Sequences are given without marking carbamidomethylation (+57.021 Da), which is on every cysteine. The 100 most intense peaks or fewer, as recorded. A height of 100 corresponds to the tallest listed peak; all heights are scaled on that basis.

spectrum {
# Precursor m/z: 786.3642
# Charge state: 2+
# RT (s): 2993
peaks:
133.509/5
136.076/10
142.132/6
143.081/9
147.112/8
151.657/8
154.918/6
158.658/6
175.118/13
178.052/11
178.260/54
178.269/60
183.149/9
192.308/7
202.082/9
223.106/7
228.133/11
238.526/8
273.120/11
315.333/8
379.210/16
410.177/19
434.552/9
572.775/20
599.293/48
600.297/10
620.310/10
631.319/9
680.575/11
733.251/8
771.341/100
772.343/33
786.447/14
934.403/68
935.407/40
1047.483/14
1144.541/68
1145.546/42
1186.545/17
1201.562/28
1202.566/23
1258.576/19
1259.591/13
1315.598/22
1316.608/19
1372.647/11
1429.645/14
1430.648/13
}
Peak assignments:
- 175.118: y1 +R
- 379.210: y3 +GF
- 599.293: y5 +GY
- 771.341: y7 +GD
- 934.403: y8 +Y
- 1047.483: y9 +L
- 1144.541: y10 +P
- 572.775: y10^2+
- 1201.562: y11 +G
- 1258.576: y12 +G
- 1315.598: y13 +G
- 1429.645: y15 +GG
- 143.081: b2 +AA
- 410.177: b7-H2O
- 620.310: b9-H2O
- 136.076: imm(Y)
- 600.297: y5 M+1
- 772.343: y7 M+1
- 935.407: y8 M+1
- 1145.546: y10 M+1
- 1202.566: y11 M+1
- 1316.608: y13 M+1
- 1430.648: y15 M+1
Candidates, best first: {"AAGGGGGPLYGDGYGFR": "confident, 99%"}
Chemical formula: C70H98N20O22 | Bond coverage: 11 of 16 | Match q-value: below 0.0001 | Neutral mass: 1570.714 Da | Order not shown by the fragments: G11-D12, G13-Y14, G15-F16

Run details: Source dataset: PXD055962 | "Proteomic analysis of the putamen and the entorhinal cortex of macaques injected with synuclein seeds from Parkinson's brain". The sample: organism: Papio (baboon). The digesting enzyme was trypsin. Measured on Orbitrap Fusion Lumos (HCD).